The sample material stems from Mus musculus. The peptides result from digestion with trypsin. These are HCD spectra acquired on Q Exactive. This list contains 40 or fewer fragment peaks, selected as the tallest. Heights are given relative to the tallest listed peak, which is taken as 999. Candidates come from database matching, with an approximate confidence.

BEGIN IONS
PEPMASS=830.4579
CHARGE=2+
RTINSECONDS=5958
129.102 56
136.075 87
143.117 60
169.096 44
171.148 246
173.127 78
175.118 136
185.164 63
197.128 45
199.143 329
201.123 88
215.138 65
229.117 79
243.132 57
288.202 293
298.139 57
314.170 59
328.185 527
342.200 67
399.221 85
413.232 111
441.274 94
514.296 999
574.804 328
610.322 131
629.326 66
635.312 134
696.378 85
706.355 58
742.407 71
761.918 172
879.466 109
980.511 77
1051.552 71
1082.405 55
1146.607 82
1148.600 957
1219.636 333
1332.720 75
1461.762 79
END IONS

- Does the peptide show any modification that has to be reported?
  Yes, record deamidation on Q13.

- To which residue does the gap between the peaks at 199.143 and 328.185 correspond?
  They sit 129.042 apart, and that matches glutamate (E) (residue mass 129.043).

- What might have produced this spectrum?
  VVEIAPATHLDPQ(+0.98)LR (prob. 0.98)

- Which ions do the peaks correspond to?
  514.296 → y4
1148.600 → y10
328.185 → b3
1219.636 → y11
199.143 → b2
574.804 → y10^2+
288.202 → y2
171.148 → a2
175.118 → y1
635.312 → internal PATHLD
610.322 → y11^2+
879.466 → y7
201.123 → internal VE-28
1146.607 → b11
1461.762 → y13
229.117 → internal VE
980.511 → y8
1332.720 → y12
1051.552 → y9
742.407 → y6
342.200 → internal VEI
629.326 → y5
215.138 → internal EI-28
314.170 → internal EIA
243.132 → internal EI
169.096 → internal AP

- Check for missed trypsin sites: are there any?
  Missed sites: 0.